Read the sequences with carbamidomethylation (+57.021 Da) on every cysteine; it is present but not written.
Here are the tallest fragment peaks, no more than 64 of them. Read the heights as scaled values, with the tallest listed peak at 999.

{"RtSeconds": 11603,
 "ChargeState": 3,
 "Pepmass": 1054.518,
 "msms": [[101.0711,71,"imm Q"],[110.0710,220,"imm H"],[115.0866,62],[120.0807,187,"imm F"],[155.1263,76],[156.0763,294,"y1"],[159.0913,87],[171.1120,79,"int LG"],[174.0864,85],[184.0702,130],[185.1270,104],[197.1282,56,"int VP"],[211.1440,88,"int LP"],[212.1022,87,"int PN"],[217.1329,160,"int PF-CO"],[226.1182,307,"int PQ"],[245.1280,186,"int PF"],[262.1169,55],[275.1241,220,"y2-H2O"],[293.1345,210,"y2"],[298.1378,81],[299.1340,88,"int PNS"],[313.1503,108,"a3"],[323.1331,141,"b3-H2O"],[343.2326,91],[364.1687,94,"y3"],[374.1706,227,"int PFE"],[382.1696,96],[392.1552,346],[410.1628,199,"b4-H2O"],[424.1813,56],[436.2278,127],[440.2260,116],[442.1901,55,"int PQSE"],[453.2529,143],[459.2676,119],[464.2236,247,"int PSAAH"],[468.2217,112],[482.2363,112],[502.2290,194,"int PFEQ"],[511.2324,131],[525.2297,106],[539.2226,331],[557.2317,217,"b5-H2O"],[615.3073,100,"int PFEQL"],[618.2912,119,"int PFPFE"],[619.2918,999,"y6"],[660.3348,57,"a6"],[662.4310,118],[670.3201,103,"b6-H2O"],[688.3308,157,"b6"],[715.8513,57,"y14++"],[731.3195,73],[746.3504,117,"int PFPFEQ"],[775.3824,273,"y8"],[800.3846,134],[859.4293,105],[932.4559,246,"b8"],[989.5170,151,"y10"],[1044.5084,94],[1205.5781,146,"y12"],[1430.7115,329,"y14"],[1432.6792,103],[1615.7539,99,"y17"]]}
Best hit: EPNSFLPFPFEQLGGAPQSETLGVPSAAHH
Conf.: fairly high
Alternatives: none
Chemical formula: C144H209N37O44
Monoisotopic mass: 3160.5254 Da
Matched intensity: 68%
Residues whose order the peaks leave open: E1-L6, P7-F8, P9-L13, G14-A16, P17-Q18, S19-E20, T21-L22, G23-V24, P25-A27

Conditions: The sample analysed here came from Homo sapiens. The fragments were produced by HCD.